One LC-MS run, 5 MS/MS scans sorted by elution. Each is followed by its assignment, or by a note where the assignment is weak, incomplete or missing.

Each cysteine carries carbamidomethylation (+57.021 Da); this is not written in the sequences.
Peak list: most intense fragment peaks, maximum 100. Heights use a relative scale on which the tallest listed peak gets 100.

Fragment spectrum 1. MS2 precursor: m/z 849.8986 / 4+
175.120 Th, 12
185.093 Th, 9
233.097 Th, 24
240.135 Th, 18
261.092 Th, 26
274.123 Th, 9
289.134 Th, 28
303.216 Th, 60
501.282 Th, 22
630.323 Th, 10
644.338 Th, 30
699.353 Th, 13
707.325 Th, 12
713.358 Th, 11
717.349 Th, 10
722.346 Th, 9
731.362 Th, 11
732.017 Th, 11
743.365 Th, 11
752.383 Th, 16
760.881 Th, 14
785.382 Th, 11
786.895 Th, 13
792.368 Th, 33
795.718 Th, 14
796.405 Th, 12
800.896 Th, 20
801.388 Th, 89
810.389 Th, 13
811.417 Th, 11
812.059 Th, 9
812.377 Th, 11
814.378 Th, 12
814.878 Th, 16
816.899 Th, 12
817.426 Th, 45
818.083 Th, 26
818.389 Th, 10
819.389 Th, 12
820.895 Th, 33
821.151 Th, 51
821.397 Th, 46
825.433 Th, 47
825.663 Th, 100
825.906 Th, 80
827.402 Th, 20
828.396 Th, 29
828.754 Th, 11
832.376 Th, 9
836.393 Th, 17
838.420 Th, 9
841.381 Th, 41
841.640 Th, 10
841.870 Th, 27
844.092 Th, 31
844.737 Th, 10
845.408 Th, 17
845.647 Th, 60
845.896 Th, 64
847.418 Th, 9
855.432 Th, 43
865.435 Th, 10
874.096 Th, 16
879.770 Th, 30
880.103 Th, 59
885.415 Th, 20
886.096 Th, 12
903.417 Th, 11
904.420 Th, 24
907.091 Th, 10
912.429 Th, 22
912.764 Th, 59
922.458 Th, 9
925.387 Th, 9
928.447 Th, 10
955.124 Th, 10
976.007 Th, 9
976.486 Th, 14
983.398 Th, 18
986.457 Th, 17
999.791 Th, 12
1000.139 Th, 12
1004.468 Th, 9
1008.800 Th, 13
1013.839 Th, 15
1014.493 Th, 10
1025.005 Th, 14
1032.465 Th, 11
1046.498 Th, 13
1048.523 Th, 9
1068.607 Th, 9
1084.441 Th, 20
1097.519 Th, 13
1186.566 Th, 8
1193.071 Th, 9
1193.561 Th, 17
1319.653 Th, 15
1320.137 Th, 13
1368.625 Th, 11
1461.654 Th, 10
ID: EMLCKPGVSSDGAEKPSVKEENVNS(+79.97)PEDKR
Probability correct: 80%
Runners-up: EMLCKPGVSSDGAEKPS(+79.97)VKEENVNSPEDKR (confidence 10%)
These differ only in where the modification sits.
Protein match: Transcriptional regulator ATRX (Atrx, Q61687)
Peak annotations, taking the likeliest candidate: 175.120 y_1; 233.097 a_2; 261.092 b_2; 303.216 y_2; 644.338 y_5; 713.358 y_6-H3PO4; 812.377 y_13++; 827.402 y_7-H3PO4; 845.647 parent-NH3++++; 845.896 parent-NH3++++ isotope; 855.432 y_15-H3PO4++; 904.420 y_15++; 912.429 y_25+++; 912.764 y_25+++ isotope; 925.387 y_7; 955.124 y_26+++; 1461.654 b_14

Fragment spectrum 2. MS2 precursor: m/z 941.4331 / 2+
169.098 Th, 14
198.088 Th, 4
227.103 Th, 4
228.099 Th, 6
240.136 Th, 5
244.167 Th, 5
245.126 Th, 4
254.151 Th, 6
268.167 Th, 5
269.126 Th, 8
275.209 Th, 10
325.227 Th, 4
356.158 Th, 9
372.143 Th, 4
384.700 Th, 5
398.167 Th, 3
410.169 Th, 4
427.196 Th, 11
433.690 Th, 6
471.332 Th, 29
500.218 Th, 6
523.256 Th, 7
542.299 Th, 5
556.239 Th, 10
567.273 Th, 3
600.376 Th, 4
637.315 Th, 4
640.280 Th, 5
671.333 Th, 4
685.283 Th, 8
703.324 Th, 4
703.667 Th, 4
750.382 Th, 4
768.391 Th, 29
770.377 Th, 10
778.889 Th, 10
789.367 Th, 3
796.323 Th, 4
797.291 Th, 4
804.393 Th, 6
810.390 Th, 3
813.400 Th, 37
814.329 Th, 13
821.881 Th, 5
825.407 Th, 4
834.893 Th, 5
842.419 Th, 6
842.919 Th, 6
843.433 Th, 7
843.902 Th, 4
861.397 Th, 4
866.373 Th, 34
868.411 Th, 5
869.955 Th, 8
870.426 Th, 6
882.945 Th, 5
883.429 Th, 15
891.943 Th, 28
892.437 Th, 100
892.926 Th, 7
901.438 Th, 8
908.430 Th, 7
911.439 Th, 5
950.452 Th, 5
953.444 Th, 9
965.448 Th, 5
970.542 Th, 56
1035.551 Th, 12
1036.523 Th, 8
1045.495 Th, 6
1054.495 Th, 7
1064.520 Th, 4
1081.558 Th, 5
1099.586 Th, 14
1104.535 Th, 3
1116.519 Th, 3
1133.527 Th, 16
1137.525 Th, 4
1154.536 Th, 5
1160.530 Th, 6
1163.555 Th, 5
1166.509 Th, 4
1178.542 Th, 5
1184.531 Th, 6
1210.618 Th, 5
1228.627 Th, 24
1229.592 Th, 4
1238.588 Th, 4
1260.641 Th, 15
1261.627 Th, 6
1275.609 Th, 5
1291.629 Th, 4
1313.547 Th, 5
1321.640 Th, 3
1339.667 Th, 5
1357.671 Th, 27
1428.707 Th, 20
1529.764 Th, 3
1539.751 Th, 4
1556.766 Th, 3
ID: SAS(+79.97)QAEEEPCLEPVKK
Probability correct: 60%
Runners-up: S(+79.97)ASQAEEEPCLEPVKK (confidence 30%)
These differ only in where the modification sits.
Protein match: Voltage-dependent L-type calcium channel subunit beta-2 (Cacnb2, Q8CC27)
Peak annotations, taking the likeliest candidate: 227.103 int EP; 228.099 b_3-H3PO4; 275.209 y_2; 325.227 int PVK; 356.158 b_4-H3PO4; 427.196 b_5-H3PO4; 471.332 y_4; 500.218 int EPCL; 556.239 b_6-H3PO4; 600.376 y_5; 685.283 b_7-H3PO4; 770.377 y_13-NH3++; 778.889 y_13++; 813.400 y_14-H3PO4++; 814.329 b_8-H3PO4; 892.437 parent-H3PO4++; 970.542 y_8; 1099.586 y_9; 1210.618 y_10-H2O; 1228.627 y_10; 1313.547 b_12-H3PO4; 1339.667 y_11-H2O; 1357.671 y_11; 1428.707 y_12; 1539.751 y_13-NH3; 1556.766 y_13

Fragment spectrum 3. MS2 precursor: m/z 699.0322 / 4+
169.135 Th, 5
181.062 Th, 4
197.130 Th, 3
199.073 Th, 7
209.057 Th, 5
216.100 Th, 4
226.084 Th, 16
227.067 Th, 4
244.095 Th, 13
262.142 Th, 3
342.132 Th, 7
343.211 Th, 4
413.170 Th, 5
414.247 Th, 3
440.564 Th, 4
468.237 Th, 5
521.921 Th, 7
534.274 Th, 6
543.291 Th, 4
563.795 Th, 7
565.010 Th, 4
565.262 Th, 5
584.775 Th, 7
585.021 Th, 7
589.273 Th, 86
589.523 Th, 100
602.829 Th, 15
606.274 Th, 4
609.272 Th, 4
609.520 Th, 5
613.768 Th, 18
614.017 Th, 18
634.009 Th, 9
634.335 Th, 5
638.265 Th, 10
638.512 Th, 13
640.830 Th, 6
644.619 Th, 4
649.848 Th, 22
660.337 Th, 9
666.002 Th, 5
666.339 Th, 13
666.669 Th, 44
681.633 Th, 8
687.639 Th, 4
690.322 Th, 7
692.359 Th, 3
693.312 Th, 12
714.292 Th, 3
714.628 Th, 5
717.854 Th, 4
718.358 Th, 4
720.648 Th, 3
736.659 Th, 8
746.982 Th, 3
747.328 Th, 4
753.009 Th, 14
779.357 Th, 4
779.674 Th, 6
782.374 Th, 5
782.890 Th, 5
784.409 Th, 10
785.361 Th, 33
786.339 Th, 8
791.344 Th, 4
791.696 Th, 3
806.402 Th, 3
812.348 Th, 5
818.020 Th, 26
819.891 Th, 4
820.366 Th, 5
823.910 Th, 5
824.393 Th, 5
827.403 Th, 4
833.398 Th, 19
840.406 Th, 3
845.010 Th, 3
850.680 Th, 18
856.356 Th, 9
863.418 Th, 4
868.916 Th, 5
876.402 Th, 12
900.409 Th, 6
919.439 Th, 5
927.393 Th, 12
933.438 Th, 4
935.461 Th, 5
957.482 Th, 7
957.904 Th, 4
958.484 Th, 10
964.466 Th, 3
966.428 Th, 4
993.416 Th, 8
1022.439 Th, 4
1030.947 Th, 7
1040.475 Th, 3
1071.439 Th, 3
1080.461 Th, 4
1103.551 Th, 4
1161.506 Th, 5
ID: ENPPVEDS(+79.97)S(+79.97)DEDDKRNPGNLYDK
Probability correct: 90%
Runners-up: none found
Formula: C108H167N31O52P2
Calculated mass: 2792.0852 Da
Protein match: Dolichyl-diphosphooligosaccharide--protein glycosyltransferase subunit STT3B (Stt3b, Q3TDQ1)
Order not fixed by the main ion series: E1-N2, P3-D10, K14-N16, P17-Y21, D22-K23
Peak annotations: 216.100 a_2; 226.084 b_2-H2O; 227.067 b_2-NH3; 244.095 b_2; 262.142 y_2; 440.564 y_11+++; 521.921 y_13+++; 602.829 y_10++; 638.265 y_21++++; 638.512 y_21++++ isotope; 660.337 y_11++; 717.854 y_12++; 718.358 y_12++ isotope; 782.374 y_13++; 806.402 y_7; 850.680 y_21+++; 957.904 y_16-H3PO4++

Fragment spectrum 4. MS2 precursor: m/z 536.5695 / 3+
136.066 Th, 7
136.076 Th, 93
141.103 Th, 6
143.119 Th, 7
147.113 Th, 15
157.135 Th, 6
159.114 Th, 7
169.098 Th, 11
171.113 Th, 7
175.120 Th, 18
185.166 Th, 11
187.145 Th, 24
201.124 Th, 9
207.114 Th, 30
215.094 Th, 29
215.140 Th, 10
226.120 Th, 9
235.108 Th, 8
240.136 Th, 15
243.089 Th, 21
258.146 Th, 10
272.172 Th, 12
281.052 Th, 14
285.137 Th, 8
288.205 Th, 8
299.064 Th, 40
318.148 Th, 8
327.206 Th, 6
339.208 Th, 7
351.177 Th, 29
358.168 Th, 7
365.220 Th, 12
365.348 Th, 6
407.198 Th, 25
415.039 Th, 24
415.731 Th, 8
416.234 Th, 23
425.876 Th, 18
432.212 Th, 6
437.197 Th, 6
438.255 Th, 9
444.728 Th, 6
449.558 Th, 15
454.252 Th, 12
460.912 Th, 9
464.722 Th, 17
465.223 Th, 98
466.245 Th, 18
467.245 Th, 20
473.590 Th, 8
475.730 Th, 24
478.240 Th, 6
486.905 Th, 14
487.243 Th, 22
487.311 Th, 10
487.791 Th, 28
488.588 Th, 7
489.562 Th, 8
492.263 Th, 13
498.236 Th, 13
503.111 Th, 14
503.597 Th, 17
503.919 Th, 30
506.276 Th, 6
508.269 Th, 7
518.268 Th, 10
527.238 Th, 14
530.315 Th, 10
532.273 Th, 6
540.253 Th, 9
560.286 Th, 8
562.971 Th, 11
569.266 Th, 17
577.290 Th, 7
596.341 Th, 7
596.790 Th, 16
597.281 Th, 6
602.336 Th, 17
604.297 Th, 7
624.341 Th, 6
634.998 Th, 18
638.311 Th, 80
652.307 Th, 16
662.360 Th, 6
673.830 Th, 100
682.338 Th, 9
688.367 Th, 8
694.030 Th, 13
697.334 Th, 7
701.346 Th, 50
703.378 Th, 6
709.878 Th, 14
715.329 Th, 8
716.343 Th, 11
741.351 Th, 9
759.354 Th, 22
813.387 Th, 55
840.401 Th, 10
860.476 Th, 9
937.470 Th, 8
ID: YAT(+79.97)LEHPFHCPR
Probability correct: 99%
Runners-up: none found
Formula: C69H99N20O21PS
Calculated mass: 1606.6752 Da
Protein match: Frizzled-2 (Fzd2, Q9JIP6)
Order not fixed by the main ion series: Y1-A2
Peak annotations: 136.076 imm Y; 175.120 y_1; 207.114 a_2; 235.108 b_2; 272.172 y_2; 285.137 y_4++; 318.148 b_3-H3PO4; 407.198 y_6++; 432.212 y_3; 475.730 y_7++; 503.919 parent-H3PO4+++; 540.253 y_8++; 560.286 b_5-H3PO4; 569.266 y_4; 596.790 y_9++; 638.311 y_10-H3PO4++; 673.830 y_11-H3PO4++; 697.334 b_6-H3PO4; 716.343 y_5; 813.387 y_6

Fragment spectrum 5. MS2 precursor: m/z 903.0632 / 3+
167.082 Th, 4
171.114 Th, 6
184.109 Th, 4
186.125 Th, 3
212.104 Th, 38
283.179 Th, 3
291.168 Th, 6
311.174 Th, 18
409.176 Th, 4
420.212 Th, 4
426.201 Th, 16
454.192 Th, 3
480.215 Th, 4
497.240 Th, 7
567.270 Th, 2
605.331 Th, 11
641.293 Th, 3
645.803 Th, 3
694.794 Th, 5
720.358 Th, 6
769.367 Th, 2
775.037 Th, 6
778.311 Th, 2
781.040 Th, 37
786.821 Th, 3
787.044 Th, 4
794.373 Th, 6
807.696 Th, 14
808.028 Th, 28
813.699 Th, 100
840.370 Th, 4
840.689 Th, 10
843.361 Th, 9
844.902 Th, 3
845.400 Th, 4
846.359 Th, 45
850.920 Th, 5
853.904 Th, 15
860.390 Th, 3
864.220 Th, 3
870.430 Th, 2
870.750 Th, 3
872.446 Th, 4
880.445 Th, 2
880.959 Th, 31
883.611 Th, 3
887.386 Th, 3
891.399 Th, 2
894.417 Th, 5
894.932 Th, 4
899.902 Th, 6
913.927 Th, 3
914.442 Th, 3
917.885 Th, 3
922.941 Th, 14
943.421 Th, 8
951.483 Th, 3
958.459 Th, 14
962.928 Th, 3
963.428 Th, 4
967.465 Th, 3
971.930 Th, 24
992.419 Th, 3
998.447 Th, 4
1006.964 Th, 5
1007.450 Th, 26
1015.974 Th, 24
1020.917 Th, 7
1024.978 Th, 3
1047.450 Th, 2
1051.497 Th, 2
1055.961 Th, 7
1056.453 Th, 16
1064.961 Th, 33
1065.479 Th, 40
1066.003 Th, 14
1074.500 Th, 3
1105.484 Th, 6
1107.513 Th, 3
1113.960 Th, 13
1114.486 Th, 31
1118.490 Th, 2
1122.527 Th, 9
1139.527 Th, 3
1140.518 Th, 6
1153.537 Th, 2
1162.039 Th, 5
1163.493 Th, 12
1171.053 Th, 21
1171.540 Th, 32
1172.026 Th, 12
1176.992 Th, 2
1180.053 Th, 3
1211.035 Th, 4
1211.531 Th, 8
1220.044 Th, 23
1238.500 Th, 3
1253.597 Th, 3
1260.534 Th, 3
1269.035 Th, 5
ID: AVPNVDAGSIIS(+79.97)DTERS(+79.97)DDGKESGK
Probability correct: 70%
Runners-up: AVPNVDAGSIIS(+79.97)DT(+79.97)ERSDDGKESGK (confidence 25%)
These differ only in where the modification sits.
Protein match: Neurobeachin (Nbea, Q9EPN1)
Peak annotations, taking the likeliest candidate: 171.114 b_2; 186.125 y_2-H2O; 291.168 y_3; 311.174 int VPN; 420.212 y_4; 426.201 int PNVD; 497.240 int PNVDA; 605.331 y_6; 645.803 y_12-H3PO4++; 694.794 y_12++; 720.358 y_7; 786.821 y_14-H3PO4++; 794.373 b_9-NH3; 843.361 y_15-H3PO4++; 846.359 y_23+++; 899.902 y_16-H3PO4++; 943.421 y_17-H3PO4++; 971.930 y_18-H3PO4++; 1007.450 y_19-H3PO4++; 1020.917 y_18++; 1064.961 y_20-H3PO4++; 1113.960 y_20++; 1163.493 y_21++; 1220.044 y_23-H3PO4++; 1269.035 y_23++

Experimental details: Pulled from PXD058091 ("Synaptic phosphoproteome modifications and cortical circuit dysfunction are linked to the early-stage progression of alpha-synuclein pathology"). Organism(s): Mus musculus. Cortex homogenized in ammonium bicarbonate with inhibitors, acetone precipitated, reduced/alkylated (iodoethanol), barocycler trypsin digestion, C18 desalting, PolyMAC phosphopeptide enrichment; nanoLC C18 160-min gradient, Orbitrap Fusion Lumos DDA HCD. Sample details: strain: C57; material: sensorimotor cortex homogenate; treatment: alpha-synuclein preformed fibrils; time: 3 months post-injection; extract: phosphopeptide enrichment (PolyMAC). The digest was prepared with trypsin. Setup: Orbitrap Fusion Lumos, HCD.